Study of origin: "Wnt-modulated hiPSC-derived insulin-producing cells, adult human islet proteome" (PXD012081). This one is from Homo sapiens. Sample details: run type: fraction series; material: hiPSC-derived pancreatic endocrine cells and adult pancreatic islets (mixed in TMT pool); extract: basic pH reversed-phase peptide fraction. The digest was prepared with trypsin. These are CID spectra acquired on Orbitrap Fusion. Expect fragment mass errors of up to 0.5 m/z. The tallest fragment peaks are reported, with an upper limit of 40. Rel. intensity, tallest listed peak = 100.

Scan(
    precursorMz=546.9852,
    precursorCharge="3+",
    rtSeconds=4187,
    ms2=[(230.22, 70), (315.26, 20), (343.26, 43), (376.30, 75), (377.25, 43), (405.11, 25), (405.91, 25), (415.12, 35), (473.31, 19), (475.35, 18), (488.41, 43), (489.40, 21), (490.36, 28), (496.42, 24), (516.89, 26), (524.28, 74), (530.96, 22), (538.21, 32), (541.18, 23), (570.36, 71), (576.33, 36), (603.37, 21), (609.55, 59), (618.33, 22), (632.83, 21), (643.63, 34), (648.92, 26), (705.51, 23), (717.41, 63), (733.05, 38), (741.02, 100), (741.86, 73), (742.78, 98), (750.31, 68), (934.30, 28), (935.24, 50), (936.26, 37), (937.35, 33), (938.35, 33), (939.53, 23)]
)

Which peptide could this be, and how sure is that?
[TMT6plex]-LK[TMT6plex]QFLEC[Carbamidomethyl]SR (98%)

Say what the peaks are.
315.26 -> a1; 343.26 -> b1; 405.11 -> y3-NH3; 415.12 -> b3^2; 488.41 -> b4^2; 541.18 -> parent-H2O^3; 609.55 -> b6^2; 648.92 -> y8^2; 733.05 -> b8^2

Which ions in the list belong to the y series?
y8.

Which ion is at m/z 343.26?
The ion b1 gives the peak at m/z 343.26; it corresponds to the first residue (L), charge 1+.